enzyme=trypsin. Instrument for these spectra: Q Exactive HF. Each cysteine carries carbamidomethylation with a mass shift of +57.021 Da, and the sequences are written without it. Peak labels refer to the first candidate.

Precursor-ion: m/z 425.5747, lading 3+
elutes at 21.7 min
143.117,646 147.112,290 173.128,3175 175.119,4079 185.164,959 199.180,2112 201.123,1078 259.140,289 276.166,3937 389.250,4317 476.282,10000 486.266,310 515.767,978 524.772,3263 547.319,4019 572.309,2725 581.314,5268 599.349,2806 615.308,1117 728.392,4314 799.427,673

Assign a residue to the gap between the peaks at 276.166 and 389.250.
The spacing of 113.084 matches leucine or isoleucine (L/I), whose residue mass is 113.084.

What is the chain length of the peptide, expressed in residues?
Peptide length = 11 residues.

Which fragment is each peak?
- y1, 175.12
- y2, 276.17
- y3, 389.25
- y4, 476.28
- y5, 547.32
- y9^2, 524.77
- y10^2, 581.31
- b5, 599.35
- b6, 728.39
- b7, 799.43
- y2-NH3, 259.14
- y9-H2O^2, 515.77
- y10-H2O^2, 572.31
- a2, 199.18
- internal SL-CO, 173.13
- internal SL, 201.12
- internal LRSE, 486.27

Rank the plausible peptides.
* LLRSEEASLTR, 99%

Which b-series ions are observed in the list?
b5, b6 and b7.

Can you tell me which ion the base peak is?
The peak at m/z 476.282 belongs to y4, i.e. the last 4 residues (SLTR), charge 1+.